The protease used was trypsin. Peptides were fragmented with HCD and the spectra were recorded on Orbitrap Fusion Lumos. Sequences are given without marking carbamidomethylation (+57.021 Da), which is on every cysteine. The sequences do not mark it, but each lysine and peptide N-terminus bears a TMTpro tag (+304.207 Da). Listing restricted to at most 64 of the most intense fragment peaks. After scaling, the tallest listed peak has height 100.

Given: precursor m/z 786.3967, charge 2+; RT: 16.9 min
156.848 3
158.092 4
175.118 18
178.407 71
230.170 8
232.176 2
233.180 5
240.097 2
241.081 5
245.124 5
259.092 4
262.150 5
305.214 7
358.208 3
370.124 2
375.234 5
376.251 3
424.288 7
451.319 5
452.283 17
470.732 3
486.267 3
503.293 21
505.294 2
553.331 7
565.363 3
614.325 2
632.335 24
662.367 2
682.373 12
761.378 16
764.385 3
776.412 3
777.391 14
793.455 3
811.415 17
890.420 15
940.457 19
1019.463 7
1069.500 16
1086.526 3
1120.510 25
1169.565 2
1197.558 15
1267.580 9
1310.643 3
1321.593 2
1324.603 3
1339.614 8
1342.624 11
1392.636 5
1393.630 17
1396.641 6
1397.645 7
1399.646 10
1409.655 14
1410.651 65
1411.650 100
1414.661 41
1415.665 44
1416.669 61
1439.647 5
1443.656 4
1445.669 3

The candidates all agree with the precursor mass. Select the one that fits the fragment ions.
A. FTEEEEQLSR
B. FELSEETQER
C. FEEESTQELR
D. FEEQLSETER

Answer: A, FTEEEEQLSR. b and y ions matched: 17 for A, 3 for B, 3 for C and 3 for D.

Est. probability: 0.99
Peak labels:
- 175.118: y(1)
- 262.150: y(2)
- 375.234: y(3)
- 503.293: y(4)
- 632.335: y(5)
- 761.378: y(6)
- 890.420: y(7)
- 1019.463: y(8)
- 1120.510: y(9)
- 452.283: b(1)
- 553.331: b(2)
- 682.373: b(3)
- 811.415: b(4)
- 940.457: b(5)
- 1069.500: b(6)
- 1197.558: b(7)
- 1310.643: b(8)
- 158.092: y(1)-17
- 245.124: y(2)-17
- 358.208: y(3)-17
- 486.267: y(4)-17
- 614.325: y(5)-18
- 424.288: a(1)
- 1169.565: a(7)
- 777.391: prec-18(2+)
- 305.214: whole tag